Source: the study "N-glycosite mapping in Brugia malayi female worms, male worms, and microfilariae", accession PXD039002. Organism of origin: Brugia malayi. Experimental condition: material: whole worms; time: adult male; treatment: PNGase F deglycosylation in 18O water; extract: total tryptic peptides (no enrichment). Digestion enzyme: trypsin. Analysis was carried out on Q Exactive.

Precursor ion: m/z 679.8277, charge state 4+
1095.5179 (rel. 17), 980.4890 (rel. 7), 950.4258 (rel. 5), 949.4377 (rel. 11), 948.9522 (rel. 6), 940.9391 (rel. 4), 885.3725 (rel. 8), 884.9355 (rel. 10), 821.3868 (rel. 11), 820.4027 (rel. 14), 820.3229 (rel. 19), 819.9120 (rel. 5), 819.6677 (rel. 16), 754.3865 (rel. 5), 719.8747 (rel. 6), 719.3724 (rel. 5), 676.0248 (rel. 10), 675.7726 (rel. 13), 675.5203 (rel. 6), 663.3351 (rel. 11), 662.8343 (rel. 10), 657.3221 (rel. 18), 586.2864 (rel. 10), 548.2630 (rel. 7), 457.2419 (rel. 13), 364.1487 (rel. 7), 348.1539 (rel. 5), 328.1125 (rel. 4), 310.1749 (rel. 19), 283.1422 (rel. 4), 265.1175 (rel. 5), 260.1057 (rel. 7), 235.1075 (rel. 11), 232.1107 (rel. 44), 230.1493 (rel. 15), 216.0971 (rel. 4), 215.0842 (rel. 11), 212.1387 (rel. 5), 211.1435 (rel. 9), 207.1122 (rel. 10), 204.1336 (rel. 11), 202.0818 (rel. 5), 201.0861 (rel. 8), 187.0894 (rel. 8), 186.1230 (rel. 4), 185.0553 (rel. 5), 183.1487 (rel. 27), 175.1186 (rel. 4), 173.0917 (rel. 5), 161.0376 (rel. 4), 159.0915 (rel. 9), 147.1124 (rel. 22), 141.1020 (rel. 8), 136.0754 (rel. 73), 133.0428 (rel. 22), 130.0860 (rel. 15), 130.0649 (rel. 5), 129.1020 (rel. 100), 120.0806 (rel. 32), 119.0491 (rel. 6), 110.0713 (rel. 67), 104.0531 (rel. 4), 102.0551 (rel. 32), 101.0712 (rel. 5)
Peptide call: TKPIWTRNPDDISNEEYAEFYK (confidence 99%)
Formula: C123H178N30O40
Intensity explained: 48%
Protein's organism: Brugia malayi
Observed mass: 2715.282 Da
Peak labels: 102.0551 imm(E), 120.0806 imm(F), 129.1020 y1-H2O, 130.0860 y1-NH3, 136.0754 imm(Y), 147.1124 y1, 159.0915 imm(W), 212.1387 b2-H2O, 230.1493 b2, 310.1749 y2, 328.1125 int. PDD, 348.1539 int. AEF, 364.1487 int. EYA, 457.2419 y3, 586.2864 y4, 657.3221 y5, 662.8343 b11 2+, 663.3351 b11 2+ isotope, 719.3724 b12 2+, 719.8747 b12 2+ isotope, 819.9120 b14 2+, 948.9522 b16 2+